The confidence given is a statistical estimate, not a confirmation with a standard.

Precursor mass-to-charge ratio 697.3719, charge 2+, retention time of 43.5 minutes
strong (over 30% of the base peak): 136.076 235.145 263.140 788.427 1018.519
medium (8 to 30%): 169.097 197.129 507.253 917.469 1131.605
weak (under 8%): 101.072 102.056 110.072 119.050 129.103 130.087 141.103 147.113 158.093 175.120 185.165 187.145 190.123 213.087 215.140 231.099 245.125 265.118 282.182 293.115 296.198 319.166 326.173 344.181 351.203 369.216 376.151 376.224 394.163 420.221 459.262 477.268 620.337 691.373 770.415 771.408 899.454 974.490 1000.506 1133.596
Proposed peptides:
* YVITEPALSSASR (confidence 0.99)
Modified residues: none
Calculated monoisotopic mass: 1392.7249 Da
Mass error: +3.1 ppm
Intensity explained: 92%
Protein: Methyl-accepting chemotaxis protein (HMPREF9195_02352, A0AA87TDW5)
Residues: 149-161
Observed mass: 1392.729 Da
Peak assignments: 175.120 [y1] | 420.221 [y4] | 507.253 [y5] | 620.337 [y6] | 691.373 [y7] | 788.427 [y8] | 917.469 [y9] | 1018.519 [y10] | 1131.605 [y11] | 263.140 [b2] | 376.224 [b3] | 477.268 [b4] | 158.093 [y1-NH3] | 770.415 [y8-H2O] | 771.408 [y8-NH3] | 899.454 [y9-H2O] | 1000.506 [y10-H2O] | 459.262 [b4-H2O] | 235.145 [a2] | 141.103 [int(PA-CO)] | 169.097 [int(PA)] | 187.145 [int(IT-CO)] | 197.129 [int(IT-H2O)] | 213.087 [int(TE-H2O)] | 215.140 [int(IT)] | 231.099 [int(TE)] | 282.182 [int(PAL)] | 326.173 [int(ITE-H2O)] | 344.181 [int(ITE)] | 369.216 [int(PALS)] | 102.056 [imm. E] | 136.076 [imm. Y]

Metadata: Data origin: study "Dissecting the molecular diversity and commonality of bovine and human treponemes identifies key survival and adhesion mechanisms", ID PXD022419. Experimental condition: material: cell pellet. The peptides come from proteins digested with trypsin. Instrument | Q Exactive.